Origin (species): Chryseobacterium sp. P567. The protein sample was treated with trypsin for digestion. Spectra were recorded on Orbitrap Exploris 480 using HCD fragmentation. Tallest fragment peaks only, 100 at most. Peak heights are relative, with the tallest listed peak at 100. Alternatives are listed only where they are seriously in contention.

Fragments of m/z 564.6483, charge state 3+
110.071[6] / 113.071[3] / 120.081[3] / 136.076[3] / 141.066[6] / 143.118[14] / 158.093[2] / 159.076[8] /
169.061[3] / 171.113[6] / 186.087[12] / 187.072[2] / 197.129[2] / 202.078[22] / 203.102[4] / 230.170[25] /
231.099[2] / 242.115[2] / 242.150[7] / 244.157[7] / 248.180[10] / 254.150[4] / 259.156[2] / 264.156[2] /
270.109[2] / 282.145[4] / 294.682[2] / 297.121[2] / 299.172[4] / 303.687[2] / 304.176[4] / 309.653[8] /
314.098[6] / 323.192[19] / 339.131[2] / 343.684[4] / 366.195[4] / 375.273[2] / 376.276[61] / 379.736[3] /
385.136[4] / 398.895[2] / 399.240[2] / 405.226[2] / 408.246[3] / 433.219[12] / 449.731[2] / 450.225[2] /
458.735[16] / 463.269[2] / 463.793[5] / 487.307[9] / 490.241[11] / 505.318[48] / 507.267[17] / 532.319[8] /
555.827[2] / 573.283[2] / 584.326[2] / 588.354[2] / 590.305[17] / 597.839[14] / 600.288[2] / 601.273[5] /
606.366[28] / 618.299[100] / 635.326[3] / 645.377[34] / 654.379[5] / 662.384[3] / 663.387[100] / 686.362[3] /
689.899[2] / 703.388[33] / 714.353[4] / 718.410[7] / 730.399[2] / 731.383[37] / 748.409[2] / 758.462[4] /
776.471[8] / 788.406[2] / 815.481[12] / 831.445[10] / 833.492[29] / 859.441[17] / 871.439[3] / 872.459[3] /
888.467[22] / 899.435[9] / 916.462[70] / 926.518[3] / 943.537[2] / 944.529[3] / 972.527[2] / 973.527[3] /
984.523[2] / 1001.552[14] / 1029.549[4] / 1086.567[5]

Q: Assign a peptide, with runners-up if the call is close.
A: RFEGQLQGLGTEK[+229.1629] (confidence 99%)

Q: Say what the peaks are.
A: 120.081 (Imm-F), 141.066 (int(GT-H2O)), 143.118 (int(GL-CO)), 158.093 (int(GQ-CO)), 159.076 (int(GT)), 169.061 (int(EG-H2O)), 171.113 (int(GL)), 186.087 (int(GQ)), 187.072 (int(EG)), 203.102 (int(TE-CO)), 230.170 (tag ion), 231.099 (int(TE)), 242.150 (int(QL)), 244.157 (y2-H2O++), 294.682 (y3-H2O++), 299.172 (int(GQL)), 303.687 (y3++), 304.176 (b2), 309.653 (b5++), 323.192 (y4-H2O++), 366.195 (b6++), 376.276 (y1), 379.736 (y5-H2O++), 405.226 (a3), 408.246 (y6-H2O++), 433.219 (b3), 449.731 (b8-H2O++), 450.225 (b8-NH3++), 458.735 (b8++), 487.307 (y2-H2O), 490.241 (b4), 505.318 (y2), 588.354 (y3-H2O), 590.305 (a5), 600.288 (b5-H2O), 601.273 (b5-NH3), 606.366 (y3), 618.299 (b5), 645.377 (y4-H2O), 663.387 (y4), 703.388 (a6), 714.353 (b6-NH3), 731.383 (b6), 758.462 (y5-H2O), 776.471 (y5), 815.481 (y6-H2O), 831.445 (a7), 833.492 (y6), 859.441 (b7), 888.467 (a8), 899.435 (b8-NH3), 916.462 (b8), 943.537 (y7-H2O), 944.529 (y7-NH3), 1001.552 (a9), 1029.549 (b9), 1086.567 (b10)

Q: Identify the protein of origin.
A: Periplasmic chaperone PpiD (EU348_13335, A0A411DP82, Chryseobacterium indologenes), residues 513 to 525.

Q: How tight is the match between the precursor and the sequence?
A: That is an error of +1.5 ppm, since the calculated m/z is 564.6475.

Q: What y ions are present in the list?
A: y1, y2, y3, y4, y5 and y6.

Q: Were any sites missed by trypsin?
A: The missed-cleavage count is 1, with no cut after R1.